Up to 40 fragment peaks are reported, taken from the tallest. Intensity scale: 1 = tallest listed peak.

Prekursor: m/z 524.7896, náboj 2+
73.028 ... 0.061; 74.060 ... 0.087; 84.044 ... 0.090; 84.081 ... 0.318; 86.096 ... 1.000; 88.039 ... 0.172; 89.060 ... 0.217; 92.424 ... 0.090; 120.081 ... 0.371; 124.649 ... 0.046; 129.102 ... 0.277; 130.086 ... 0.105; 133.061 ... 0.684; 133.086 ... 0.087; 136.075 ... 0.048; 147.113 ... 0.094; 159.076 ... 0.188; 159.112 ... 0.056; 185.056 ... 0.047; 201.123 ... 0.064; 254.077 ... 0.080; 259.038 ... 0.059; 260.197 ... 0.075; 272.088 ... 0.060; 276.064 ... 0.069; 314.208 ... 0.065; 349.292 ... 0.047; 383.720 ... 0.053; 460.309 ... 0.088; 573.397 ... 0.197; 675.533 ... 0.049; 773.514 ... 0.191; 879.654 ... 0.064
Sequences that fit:
  DC[Carbamidomethyl]SILSLLK - 99%
Formula: C45H81N11O15S
Precursor mass error: +1.2 ppm
Backbone bonds with an ion: 5 of 8
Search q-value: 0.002
Measured neutral mass: 1047.565 Da
Order taken from the database: D1-C2, S3-I4, S6-L7
Annotation: 147.113 [y1 +K] | 260.197 [y2 +L] | 460.309 [y4 +SL] | 573.397 [y5 +L] | 773.514 [y7 +SI] | 276.064 [b2 +DC[Carbamidomethyl]] | 129.102 [y1-H2O] | 130.086 [y1-NH3] | 88.039 [a1] | 314.208 [int(SIL)] | 84.081 [imm(K-NH3)] | 86.096 [imm(L/I)]

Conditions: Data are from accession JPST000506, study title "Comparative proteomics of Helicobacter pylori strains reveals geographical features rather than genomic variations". Experimental condition: organism: Helicobacter pylori. Proteins were digested with trypsin.